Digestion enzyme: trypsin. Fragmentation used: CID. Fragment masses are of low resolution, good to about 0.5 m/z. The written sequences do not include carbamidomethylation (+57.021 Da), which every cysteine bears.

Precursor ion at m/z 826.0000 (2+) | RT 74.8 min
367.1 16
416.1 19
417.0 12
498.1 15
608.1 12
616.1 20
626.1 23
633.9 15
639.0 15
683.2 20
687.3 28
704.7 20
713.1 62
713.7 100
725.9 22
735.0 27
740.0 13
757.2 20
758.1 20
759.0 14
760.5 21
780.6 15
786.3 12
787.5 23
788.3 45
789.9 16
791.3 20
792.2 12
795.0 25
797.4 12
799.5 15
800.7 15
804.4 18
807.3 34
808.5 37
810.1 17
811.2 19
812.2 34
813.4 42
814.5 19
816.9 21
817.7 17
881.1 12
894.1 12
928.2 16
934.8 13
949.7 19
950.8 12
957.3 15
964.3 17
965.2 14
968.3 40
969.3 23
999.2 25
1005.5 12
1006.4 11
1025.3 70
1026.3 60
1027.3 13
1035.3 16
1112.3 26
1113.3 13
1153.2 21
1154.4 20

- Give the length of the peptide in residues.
  Number of residues: 16.

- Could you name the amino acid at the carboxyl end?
  Arginine (R).

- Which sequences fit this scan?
  * SLLALQGPLAATVLQR | 0.99

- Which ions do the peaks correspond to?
  367.1: b4-18
416.1: y3
498.1: b5
608.1: b6-18
616.1: y5
626.1: b6
683.2: b7
687.3: y6
725.9: y14^2
816.9: precursor-18^2
964.3: b10
968.3: y9
969.3: y9 iso1
1025.3: y10
1035.3: b11
1153.2: y11
1154.4: y11 iso1

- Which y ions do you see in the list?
  y3, y5, y6, y9, y10, y11 and y14.

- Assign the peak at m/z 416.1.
  m/z 416.1 corresponds to y3, i.e. the last 3 residues (LQR), charge 1+.